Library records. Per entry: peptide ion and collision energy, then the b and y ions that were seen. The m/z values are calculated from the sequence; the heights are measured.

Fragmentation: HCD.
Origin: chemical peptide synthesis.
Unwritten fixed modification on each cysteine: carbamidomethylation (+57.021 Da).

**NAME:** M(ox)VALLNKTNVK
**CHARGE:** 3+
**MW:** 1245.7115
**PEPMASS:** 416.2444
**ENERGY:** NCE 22
| MZ | RelativeIntensity [%] | annotation |
| :--- | :--- | :--- |
| 147.113 | 12 | y1 |
| 247.111 | 8 | b2 |
| 295.187 | 2 | y5(2+) |
| 318.148 | 2 | b3 |
| 352.208 | 15 | y6(2+) |
| 360.224 | 1 | y3 |
| 408.751 | 18 | y7(2+) |
| 431.232 | 2 | b4 |
| 444.255 | 1 | b8(2+) |
| 461.272 | 11 | y4 |
| 465.293 | 14 | y8(2+) |
| 500.811 | 100 | y9(2+) |
| 550.345 | 23 | y10(2+) |
| 589.367 | 3 | y5 |
| 703.410 | 5 | y6 |

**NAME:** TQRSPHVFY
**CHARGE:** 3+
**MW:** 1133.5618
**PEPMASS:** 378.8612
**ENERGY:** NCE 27
| MZ | RelativeIntensity [%] | annotation |
| :--- | :--- | :--- |
| 182.081 | 28 | y1 |
| 193.611 | 1 | b3(2+) |
| 230.114 | 1 | b2 |
| 237.127 | 1 | b4(2+) |
| 283.142 | 1 | y4(2+) |
| 285.653 | 1 | b5(2+) |
| 329.150 | 3 | y2 |
| 354.183 | 100 | b6(2+) |
| 386.215 | 1 | b3 |
| 403.717 | 49 | b7(2+) |
| 428.218 | 2 | y3 |
| 453.235 | 1 | y7(2+) |
| 473.247 | 1 | b4 |
| 477.251 | 11 | b8(2+) |
| 517.264 | 1 | y8(2+) |
| 570.299 | 1 | b5 |
| 662.330 | 1 | y5 |
| 707.358 | 13 | b6 |
| 806.427 | 1 | b7 |

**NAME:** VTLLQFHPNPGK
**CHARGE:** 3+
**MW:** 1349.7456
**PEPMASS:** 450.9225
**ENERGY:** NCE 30
| MZ | RelativeIntensity [%] | annotation |
| :--- | :--- | :--- |
| 147.113 | 38 | y1 |
| 201.123 | 52 | b2 |
| 204.134 | 11 | y2 |
| 301.187 | 38 | y3 |
| 325.174 | 5 | y6(2+) |
| 398.709 | 9 | y7(2+) |
| 415.230 | 10 | y4 |
| 462.738 | 23 | y8(2+) |
| 512.283 | 63 | y5 |
| 519.280 | 86 | y9(2+) |
| 574.317 | 6 | b10(2+) |
| 575.822 | 100 | y10(2+) |
| 626.346 | 93 | y11(2+) |
| 649.342 | 24 | y6 |
| 796.410 | 30 | y7 |
| 924.469 | 23 | y8 |
| 1037.553 | 15 | y9 |

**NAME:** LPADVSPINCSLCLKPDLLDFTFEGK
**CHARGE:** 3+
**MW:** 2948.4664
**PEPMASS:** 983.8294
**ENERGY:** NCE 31
| MZ | RelativeIntensity [%] | annotation |
| :--- | :--- | :--- |
| 147.113 | 8 | y1 |
| 204.134 | 30 | y2 |
| 211.144 | 33 | b2 |
| 282.181 | 15 | b3 |
| 333.177 | 16 | y3 |
| 397.208 | 47 | b4 |
| 480.245 | 19 | y4 |
| 496.277 | 22 | b5 |
| 581.293 | 22 | y5 |
| 583.309 | 21 | b6 |
| 680.361 | 9 | b7 |
| 705.369 | 6 | y12(2+) |
| 728.361 | 27 | y6 |
| 793.445 | 6 | b8 |
| 841.927 | 7 | y14(2+) |
| 843.388 | 16 | y7 |
| 941.985 | 6 | y16(2+) |
| 956.472 | 9 | y8 |
| 1022.000 | 8 | y17(2+) |
| 1069.556 | 15 | y9 |
| 1079.021 | 15 | y18(2+) |
| 1135.563 | 7 | y19(2+) |
| 1154.551 | 4 | b11 |
| 1184.090 | 48 | y20(2+) |
| 1184.583 | 88 | y10 |
| 1185.098 | 56 | b21(2+) |
| 1227.606 | 40 | y21(2+) |
| 1277.140 | 6 | y22(2+) |
| 1281.636 | 100 | y11 |
| 1334.653 | 7 | y23(2+) |
| 1370.172 | 5 | y24(2+) |
| 1409.731 | 18 | y12 |
| 1427.666 | 5 | b13 |
| 1682.846 | 7 | y14 |

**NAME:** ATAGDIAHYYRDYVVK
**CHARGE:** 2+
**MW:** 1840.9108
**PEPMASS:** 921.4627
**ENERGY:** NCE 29
| MZ | RelativeIntensity [%] | annotation |
| :--- | :--- | :--- |
| 147.113 | 26 | y1 |
| 246.181 | 16 | y2 |
| 345.250 | 14 | y3 |
| 416.178 | 17 | b5 |
| 667.810 | 18 | b12(2+) |
| 713.878 | 27 | y11(2+) |
| 749.341 | 63 | b13(2+) |
| 798.876 | 100 | b14(2+) |
| 799.902 | 16 | y13(2+) |
| 835.420 | 32 | y14(2+) |
| 848.410 | 56 | b15(2+) |
| 1105.568 | 20 | y8 |
| 1242.627 | 25 | y9 |
| 1313.664 | 37 | y10 |
| 1695.812 | 17 | b15 |

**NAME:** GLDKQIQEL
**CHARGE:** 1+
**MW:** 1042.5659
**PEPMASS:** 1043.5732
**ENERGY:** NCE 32
| MZ | RelativeIntensity [%] | annotation |
| :--- | :--- | :--- |
| 414.235 | 37 | b4 |
| 542.293 | 100 | b5 |
| 655.377 | 90 | b6 |
| 758.441 | 14 | y6 |
| 783.436 | 13 | b7 |
| 912.479 | 23 | b8 |

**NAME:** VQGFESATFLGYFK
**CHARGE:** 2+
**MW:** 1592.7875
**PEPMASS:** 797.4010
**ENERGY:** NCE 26
| MZ | RelativeIntensity [%] | annotation |
| :--- | :--- | :--- |
| 147.113 | 7 | y1 |
| 228.134 | 52 | b2 |
| 285.156 | 17 | b3 |
| 294.181 | 14 | y2 |
| 432.224 | 8 | b4 |
| 457.245 | 3 | y3 |
| 514.266 | 20 | y4 |
| 561.267 | 5 | b5 |
| 627.350 | 9 | y5 |
| 719.336 | 4 | b7 |
| 747.867 | 20 | y13(2+) |
| 774.419 | 12 | y6 |
| 875.466 | 25 | y7 |
| 946.503 | 19 | y8 |
| 1033.535 | 38 | y9 |
| 1080.536 | 3 | b10 |
| 1162.578 | 32 | y10 |
| 1309.646 | 12 | y11 |
| 1366.668 | 100 | y12 |

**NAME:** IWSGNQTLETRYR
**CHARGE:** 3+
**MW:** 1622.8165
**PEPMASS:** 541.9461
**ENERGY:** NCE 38
| MZ | RelativeIntensity [%] | annotation |
| :--- | :--- | :--- |
| 175.119 | 13 | y1 |
| 298.169 | 5 | y4(2+) |
| 300.171 | 6 | b2 |
| 338.182 | 5 | y2 |
| 362.690 | 1 | y5(2+) |
| 419.233 | 2 | y6(2+) |
| 469.756 | 4 | y7(2+) |
| 494.283 | 1 | y3 |
| 533.786 | 4 | y8(2+) |
| 590.807 | 5 | y9(2+) |
| 595.331 | 8 | y4 |
| 619.318 | 16 | y10(2+) |
| 662.834 | 100 | y11(2+) |
| 724.374 | 3 | y5 |
| 725.360 | 1 | b12(2+) |
| 755.873 | 32 | y12(2+) |
| 837.458 | 3 | y6 |
| 900.457 | 1 | b8 |
| 938.505 | 3 | y7 |
| 1066.564 | 1 | y8 |
| 1237.628 | 1 | y10 |

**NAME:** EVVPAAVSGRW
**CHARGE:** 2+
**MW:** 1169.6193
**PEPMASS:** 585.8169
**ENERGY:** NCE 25
| MZ | RelativeIntensity [%] | annotation |
| :--- | :--- | :--- |
| 205.097 | 1 | y1 |
| 229.118 | 37 | b2 |
| 328.187 | 14 | b3 |
| 418.220 | 2 | y3 |
| 422.227 | 97 | y8(2+) |
| 471.761 | 17 | y9(2+) |
| 505.252 | 12 | y4 |
| 567.314 | 2 | b6 |
| 604.320 | 9 | y5 |
| 666.382 | 1 | b7 |
| 675.357 | 11 | y6 |
| 746.394 | 7 | y7 |
| 843.447 | 100 | y8 |
| 942.516 | 8 | y9 |

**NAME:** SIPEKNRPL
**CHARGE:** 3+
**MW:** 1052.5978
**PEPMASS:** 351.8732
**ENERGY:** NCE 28
| MZ | RelativeIntensity [%] | annotation |
| :--- | :--- | :--- |
| 132.102 | 26 | y1 |
| 201.123 | 14 | b2 |
| 229.155 | 7 | y2 |
| 314.200 | 7 | y5(2+) |
| 378.722 | 8 | y6(2+) |
| 427.248 | 100 | y7(2+) |
| 499.299 | 25 | y4 |
| 627.394 | 70 | y5 |
| 756.436 | 57 | y6 |

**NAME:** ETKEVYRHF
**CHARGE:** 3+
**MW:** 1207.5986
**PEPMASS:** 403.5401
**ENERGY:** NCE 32
| MZ | RelativeIntensity [%] | annotation |
| :--- | :--- | :--- |
| 166.086 | 100 | y1 |
| 303.145 | 43 | y2 |
| 311.658 | 14 | y4(2+) |
| 359.193 | 7 | b3 |
| 361.193 | 23 | y5(2+) |
| 425.714 | 23 | y6(2+) |
| 453.738 | 7 | b7(2+) |
| 459.246 | 41 | y3 |
| 488.235 | 5 | b4 |
| 489.761 | 28 | y7(2+) |
| 522.267 | 17 | b8(2+) |
| 540.285 | 9 | y8(2+) |
| 622.310 | 90 | y4 |
| 721.378 | 44 | y5 |
| 850.421 | 55 | y6 |

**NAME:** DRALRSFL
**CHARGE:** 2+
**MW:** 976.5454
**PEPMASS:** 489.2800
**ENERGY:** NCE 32
| MZ | RelativeIntensity [%] | annotation |
| :--- | :--- | :--- |
| 132.102 | 9 | y1 |
| 272.135 | 4 | b2 |
| 279.170 | 5 | y2 |
| 306.682 | 10 | b5(2+) |
| 343.172 | 1 | b3 |
| 350.198 | 6 | b6(2+) |
| 423.733 | 7 | b7(2+) |
| 431.767 | 100 | y7(2+) |
| 456.257 | 3 | b4 |
| 522.303 | 4 | y4 |
| 612.358 | 1 | b5 |
| 635.388 | 5 | y5 |
| 706.425 | 15 | y6 |

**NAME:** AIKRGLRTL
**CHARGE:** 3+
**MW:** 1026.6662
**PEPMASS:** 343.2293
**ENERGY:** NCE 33
| MZ | RelativeIntensity [%] | annotation |
| :--- | :--- | :--- |
| 132.102 | 2 | y1 |
| 185.128 | 1 | b2 |
| 233.150 | 2 | y2 |
| 358.232 | 5 | y6(2+) |
| 389.251 | 1 | y3 |
| 422.280 | 100 | y7(2+) |
| 478.822 | 43 | y8(2+) |
| 502.335 | 1 | y4 |
| 559.356 | 10 | y5 |